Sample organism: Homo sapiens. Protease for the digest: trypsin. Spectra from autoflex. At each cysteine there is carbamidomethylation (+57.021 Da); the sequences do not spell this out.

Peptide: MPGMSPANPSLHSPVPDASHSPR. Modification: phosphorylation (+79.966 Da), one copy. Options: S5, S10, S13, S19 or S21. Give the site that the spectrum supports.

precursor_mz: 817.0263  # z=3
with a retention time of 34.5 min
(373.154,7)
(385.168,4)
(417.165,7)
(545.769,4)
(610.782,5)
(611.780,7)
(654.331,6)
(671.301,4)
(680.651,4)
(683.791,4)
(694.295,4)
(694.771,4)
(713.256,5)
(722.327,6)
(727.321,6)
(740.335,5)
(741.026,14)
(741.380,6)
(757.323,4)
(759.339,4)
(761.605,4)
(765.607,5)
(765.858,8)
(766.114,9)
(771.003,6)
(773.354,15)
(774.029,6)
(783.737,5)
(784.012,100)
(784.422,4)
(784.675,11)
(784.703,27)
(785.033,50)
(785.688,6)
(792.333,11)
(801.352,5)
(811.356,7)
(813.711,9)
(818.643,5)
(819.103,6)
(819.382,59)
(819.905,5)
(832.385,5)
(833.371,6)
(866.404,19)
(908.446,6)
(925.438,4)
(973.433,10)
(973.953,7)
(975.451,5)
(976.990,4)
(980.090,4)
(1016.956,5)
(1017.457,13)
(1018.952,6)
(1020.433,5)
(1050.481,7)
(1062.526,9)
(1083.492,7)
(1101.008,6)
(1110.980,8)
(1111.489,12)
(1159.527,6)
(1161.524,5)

Checked against b12^2+ at 610.782, y13^2+ at 740.335 and b11 at 1083.492: S13 fits, no fit for S10. b15^2+ at 792.333, y8 at 866.404 and y10 at 1062.526 can be matched with the modification on S13, but not with it on S19. Checked against y13^2+ at 740.335, y18^2+ at 973.433 and b11 at 1083.492: S13 fits, no fit for S5. S13 is the site: MPGMSPANPSLHS[Phospho]PVPDASHSPR.

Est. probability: 99%
What each peak is:
417.165 → b4
610.782 → b12^2+
654.331 → y6
683.791 → y12^2+
740.335 → y13^2+
792.333 → b15^2+
811.356 → parent-17^3+
832.385 → y15^2+
866.404 → y8
973.433 → y18^2+
1016.956 → y19^2+
1062.526 → y10
1083.492 → b11
1110.980 → y21^2+
1111.489 → y21^2+ isotope
1159.527 → y22^2+